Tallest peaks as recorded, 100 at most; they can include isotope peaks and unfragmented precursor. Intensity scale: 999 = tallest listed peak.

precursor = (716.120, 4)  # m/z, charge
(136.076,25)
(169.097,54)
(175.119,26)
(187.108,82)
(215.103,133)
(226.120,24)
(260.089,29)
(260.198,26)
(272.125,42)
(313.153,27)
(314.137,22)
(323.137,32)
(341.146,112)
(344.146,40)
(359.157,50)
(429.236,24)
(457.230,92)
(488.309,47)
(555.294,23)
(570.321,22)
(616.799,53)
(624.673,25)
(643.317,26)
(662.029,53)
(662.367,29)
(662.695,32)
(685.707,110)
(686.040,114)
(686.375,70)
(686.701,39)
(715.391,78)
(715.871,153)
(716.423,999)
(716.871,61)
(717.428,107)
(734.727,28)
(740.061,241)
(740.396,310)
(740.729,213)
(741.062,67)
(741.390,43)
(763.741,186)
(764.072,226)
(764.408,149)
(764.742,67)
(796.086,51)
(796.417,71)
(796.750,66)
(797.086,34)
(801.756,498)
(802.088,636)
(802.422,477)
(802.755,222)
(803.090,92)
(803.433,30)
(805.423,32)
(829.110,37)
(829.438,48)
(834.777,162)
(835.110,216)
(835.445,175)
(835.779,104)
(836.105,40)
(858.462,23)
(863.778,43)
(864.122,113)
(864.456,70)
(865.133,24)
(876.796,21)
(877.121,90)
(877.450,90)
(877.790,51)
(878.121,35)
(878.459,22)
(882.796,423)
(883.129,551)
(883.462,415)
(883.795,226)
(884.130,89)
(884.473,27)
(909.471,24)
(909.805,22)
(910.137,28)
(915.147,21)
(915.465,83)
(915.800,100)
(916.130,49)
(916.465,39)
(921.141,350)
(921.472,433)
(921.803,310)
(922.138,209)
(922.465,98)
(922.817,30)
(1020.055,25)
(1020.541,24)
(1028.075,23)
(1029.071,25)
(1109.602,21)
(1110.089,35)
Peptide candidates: {"VDGSVN[Deamidated]AYAINVSQKRKYRQYMNR": "30%", "VDGSVNAYAIN[Deamidated]VSQKRKYRQYMNR": "15%", "VDGSVNAYAINVSQKRKYRQYMN[Deamidated]R": "15%", "VDGSVNAYAINVSQKRKYRQYMNR via the M+1 peak": "10%"}
Measured neutral mass: 2860.451 Da
Fragment annotation (top candidate): 136.076 imm. Y, 175.119 y1, 187.108 a2, 215.103 b2, 260.089 DGS internal, 272.125 b3, 341.146 b4-18, 359.157 b4, 662.029 y15(3+), 662.367 y15(3+) M+1, 685.707 y16(3+), 686.040 y16(3+) M+1, 686.375 y16(3+) M+2, 740.061 y17(3+), 740.396 y17(3+) M+1, 740.729 y17(3+) M+2, 741.062 y17(3+) M+3, 763.741 y18(3+), 764.072 y18(3+) M+1, 764.408 y18(3+) M+2, 764.742 y18(3+) M+3, 864.122 y21(3+), 864.456 y21(3+) M+1, 1109.602 y17(2+)

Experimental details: Origin (species): Homo sapiens. The sample was digested using trypsin. Peptide fragmentation: HCD.